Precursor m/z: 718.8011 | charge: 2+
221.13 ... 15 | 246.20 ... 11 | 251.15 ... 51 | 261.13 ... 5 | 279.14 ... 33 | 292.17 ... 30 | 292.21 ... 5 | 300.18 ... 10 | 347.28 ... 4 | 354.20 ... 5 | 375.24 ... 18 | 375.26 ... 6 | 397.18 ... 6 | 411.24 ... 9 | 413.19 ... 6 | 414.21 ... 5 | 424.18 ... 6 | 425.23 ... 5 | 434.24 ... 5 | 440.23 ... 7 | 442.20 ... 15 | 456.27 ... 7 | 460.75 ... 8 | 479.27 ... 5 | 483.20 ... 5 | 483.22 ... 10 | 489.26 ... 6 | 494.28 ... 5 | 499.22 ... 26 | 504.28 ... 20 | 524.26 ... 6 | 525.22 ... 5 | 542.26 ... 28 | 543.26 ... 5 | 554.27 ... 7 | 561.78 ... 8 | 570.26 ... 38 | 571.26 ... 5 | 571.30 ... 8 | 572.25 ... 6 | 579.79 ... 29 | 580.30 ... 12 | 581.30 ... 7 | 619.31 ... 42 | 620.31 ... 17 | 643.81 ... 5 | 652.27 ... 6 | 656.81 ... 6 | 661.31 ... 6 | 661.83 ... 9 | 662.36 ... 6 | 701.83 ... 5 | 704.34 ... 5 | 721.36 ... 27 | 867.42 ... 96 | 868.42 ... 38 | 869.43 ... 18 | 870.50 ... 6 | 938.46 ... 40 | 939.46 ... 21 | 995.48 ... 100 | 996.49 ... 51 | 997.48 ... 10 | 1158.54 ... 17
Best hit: DYYGAFTDEEAR
Match probability: 0.99
Not ruled out: none
PTMs: none
Precursor mass error: -1.1 ppm
Cleavages seen: 9 of 11
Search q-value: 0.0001
Marked peaks: y(2) = 246.20, a(2) = 251.15, b(2)-18 = 261.13, b(2) = 279.14, y(3) = 375.24, b(3)-18 = 424.18, y(7)(2+) = 434.24, b(3) = 442.20, b(4) = 499.22, y(4) = 504.28, a(5) = 542.26, b(5) = 570.26, b(5) iso1 = 571.26, y(10)(2+) = 579.79, y(5) = 619.31, y(5) iso1 = 620.31, y(11)(2+) = 661.31, y(7) = 867.42, y(7) iso1 = 868.42, y(8) = 938.46, y(8) iso1 = 939.46, y(9) = 995.48, y(9) iso1 = 996.49, y(10) = 1158.54

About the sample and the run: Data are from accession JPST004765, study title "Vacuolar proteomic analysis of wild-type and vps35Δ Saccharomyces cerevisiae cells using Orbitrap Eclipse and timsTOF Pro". This one is from Saccharomyces cerevisiae. Sample conditions: strain: BY4741; material: isolated vacuoles; genotype: vps35 deletion; time: stationary phase. Digest: trypsin. Fragment m/z values are accurate only to about 0.5.